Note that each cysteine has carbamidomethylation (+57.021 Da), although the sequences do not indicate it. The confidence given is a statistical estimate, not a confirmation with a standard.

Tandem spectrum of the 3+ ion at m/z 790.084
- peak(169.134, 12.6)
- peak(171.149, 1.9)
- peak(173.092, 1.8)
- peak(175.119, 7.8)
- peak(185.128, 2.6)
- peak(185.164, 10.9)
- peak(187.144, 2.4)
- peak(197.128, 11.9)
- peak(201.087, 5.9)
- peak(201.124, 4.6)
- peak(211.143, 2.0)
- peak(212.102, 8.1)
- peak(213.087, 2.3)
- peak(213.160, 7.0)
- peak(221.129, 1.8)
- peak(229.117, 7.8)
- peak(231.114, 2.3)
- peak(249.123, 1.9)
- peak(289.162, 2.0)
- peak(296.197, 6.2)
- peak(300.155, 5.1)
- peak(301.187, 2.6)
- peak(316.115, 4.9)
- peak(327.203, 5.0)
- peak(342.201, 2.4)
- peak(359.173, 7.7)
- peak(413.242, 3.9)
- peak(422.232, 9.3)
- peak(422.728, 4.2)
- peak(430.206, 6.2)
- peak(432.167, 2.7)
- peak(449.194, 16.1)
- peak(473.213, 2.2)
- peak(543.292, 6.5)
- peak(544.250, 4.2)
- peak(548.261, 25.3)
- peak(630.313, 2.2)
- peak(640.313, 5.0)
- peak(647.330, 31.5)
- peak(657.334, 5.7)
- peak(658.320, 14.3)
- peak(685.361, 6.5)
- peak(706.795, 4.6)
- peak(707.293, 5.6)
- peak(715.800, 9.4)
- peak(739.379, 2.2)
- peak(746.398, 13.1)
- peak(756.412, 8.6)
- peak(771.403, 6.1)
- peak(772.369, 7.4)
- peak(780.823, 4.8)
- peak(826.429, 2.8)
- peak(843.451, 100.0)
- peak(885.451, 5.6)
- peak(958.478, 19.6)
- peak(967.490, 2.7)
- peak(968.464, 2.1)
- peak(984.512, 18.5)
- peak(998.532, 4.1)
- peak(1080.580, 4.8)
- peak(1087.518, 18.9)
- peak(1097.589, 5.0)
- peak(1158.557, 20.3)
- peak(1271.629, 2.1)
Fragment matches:
| m/z | ion |
|---|---|
| 175.119 | y1 |
| 289.162 | y2 |
| 449.194 | y3 |
| 548.261 | y4 |
| 647.330 | y5 |
| 746.398 | y6 |
| 843.451 | y7 |
| 422.232 | y7^2+ |
| 958.478 | y8 |
| 1087.518 | y9 |
| 1158.557 | y10 |
| 1271.629 | y11 |
| 213.160 | b2 |
| 327.203 | b3 |
| 685.361 | b6 |
| 756.412 | b7 |
| 984.512 | b9 |
| 1097.589 | b10 |
| 432.167 | y3-NH3 |
| 826.429 | y7-NH3 |
| 739.379 | b7-NH3 |
| 967.490 | b9-NH3 |
| 1080.580 | b10-NH3 |
| 185.164 | a2 |
| 169.134 | internal PV-CO |
| 173.092 | internal AE-CO |
| 185.128 | internal AI |
| 197.128 | internal PV |
| 201.087 | internal AE |
| 201.124 | internal ID-CO |
| 212.102 | internal NP |
| 213.087 | internal DP |
| 229.117 | internal ID |
| 296.197 | internal PVV |
| 300.155 | internal AID |
| 316.115 | internal AED |
| 342.201 | internal IDL |
| 359.173 | internal PNF |
| 413.242 | internal AIDL |
| 430.206 | internal PNFA |
| 473.213 | internal NPNF |
| 543.292 | internal PNFAI |
| 658.320 | internal PNFAID |
Putative peptide: LVNPNFAIDLIAEDPVVVCNR
Estimated confidence: 0.99
PTMs: only the fixed ones; Elemental formula: C105H170N28O32S; Calculated monoisotopic mass: 2367.2257 Da; Bond coverage: 16 of 20; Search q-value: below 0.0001; Source protein: Zinc finger CHCC-type domain-containing protein (DPMN_035591, A0A9D4M7U7); Precursor neutral mass: 2367.230 Da

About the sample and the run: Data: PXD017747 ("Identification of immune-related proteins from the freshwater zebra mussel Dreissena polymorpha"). Sample source (organism): Dreissena polymorpha. Proteins were cut into peptides with trypsin. Data were collected on Q Exactive HF.